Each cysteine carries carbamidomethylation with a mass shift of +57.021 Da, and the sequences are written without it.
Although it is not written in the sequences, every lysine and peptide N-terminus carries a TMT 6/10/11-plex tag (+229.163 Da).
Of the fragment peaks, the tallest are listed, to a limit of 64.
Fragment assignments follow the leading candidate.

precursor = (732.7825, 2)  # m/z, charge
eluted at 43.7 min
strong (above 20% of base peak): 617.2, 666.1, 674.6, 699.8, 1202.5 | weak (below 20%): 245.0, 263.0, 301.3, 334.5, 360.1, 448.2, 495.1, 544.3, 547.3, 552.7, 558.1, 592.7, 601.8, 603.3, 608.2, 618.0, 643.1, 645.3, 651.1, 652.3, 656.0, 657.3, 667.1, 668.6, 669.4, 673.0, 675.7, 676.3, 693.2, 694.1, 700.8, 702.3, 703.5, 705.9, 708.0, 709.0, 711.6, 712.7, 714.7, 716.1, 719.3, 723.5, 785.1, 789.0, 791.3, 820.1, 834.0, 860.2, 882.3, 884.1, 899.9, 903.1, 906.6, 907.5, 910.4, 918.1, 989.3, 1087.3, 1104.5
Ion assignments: y2 +ED (263.0); y6 (789.0); y7 +E (918.1); b2 +AF (448.2); b3 +V (547.3); b4 +E (676.3); b5 +D (791.3); b7 +S[+79.9663]E (1087.3); b8 +D (1202.5); y2-H2O (245.0); y3-H2O (360.1); y5-H2O (656.0); y7-H3PO4 (820.1); b6-H3PO4 (860.2); b7-H3PO4 (989.3); b8-H3PO4 (1104.5); b9-H3PO4^2 (617.2); parent-H2O^2 (723.5)
Top hit: AFVEDS[+79.9663]EDED, near certain, 99%
Mods: phosphorylation on S6
Chemical formula: C55[13C]4H87N11[15N]O29P
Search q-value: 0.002
From protein: Protein KRI1 homolog (KRI1, Q8N9T8)
Location: 166-175
Taxon: Homo sapiens
Cleavage: one end was not made by the enzyme
Residues the ladder does not order: A1-F2, S6-E7, E9-D10

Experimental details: Taxon: Homo sapiens. Sample conditions: strain: HEK293T; material: cells; extract: phosphopeptide enrichment (Fe-NTA); fraction: 1. Protease used: trypsin. Instrument: Orbitrap Fusion Lumos, CID. Low-resolution MS/MS; allow 0.5 m/z on fragment masses.